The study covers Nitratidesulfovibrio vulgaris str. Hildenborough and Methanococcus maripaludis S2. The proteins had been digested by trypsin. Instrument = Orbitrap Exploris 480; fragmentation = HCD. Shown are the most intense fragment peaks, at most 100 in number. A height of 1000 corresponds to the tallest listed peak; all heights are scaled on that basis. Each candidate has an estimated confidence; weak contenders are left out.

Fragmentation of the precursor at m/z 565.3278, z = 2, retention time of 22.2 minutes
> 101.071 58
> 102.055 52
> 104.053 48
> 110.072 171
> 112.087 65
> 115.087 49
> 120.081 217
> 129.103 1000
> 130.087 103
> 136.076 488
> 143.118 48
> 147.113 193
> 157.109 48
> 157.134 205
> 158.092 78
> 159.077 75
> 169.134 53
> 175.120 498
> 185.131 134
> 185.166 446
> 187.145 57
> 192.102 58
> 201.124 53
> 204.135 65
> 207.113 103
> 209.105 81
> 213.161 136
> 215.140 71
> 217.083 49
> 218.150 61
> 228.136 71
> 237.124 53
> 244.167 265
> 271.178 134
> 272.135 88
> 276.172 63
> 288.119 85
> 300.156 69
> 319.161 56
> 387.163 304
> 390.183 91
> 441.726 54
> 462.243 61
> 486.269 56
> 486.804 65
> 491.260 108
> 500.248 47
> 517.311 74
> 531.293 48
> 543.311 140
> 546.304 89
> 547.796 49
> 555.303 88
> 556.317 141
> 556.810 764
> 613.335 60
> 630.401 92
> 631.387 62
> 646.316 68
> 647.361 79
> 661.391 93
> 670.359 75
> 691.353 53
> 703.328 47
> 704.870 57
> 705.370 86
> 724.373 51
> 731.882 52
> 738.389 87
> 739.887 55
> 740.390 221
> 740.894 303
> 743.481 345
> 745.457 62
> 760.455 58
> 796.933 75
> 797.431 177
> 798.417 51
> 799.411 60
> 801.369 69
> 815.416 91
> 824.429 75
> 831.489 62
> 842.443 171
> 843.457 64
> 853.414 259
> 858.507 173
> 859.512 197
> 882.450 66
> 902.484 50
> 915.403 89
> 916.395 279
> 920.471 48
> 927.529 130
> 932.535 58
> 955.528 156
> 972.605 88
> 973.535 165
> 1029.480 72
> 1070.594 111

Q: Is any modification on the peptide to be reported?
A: No, nothing to report.

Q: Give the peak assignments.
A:
ion	m/z
y1	175.120
y5	517.311
y6	630.401
y7	743.481
y8	858.507
y9	973.535
b2	272.135
b3	387.163
b4	500.248
b5	613.335
b6	670.359
b8	842.443
b9	955.528
y1-H2O	157.109
y1-NH3	158.092
y2-NH3	271.178
b8-H2O	824.429
a9	927.529
prec-H2O++	556.317
prec-NH3++	556.810
immonium R-NH3	112.087

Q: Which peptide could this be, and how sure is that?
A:
* RDDLLGATLR - 0.90

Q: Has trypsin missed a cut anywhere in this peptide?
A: Count: 1. Location: after R1.

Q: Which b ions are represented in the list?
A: b2, b3, b4, b5, b6, b8 and b9.

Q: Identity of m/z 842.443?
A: m/z 842.443 represents b8, namely the first 8 residues (RDDLLGAT), charge 1+.

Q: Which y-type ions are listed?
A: y1, y5, y6, y7, y8 and y9.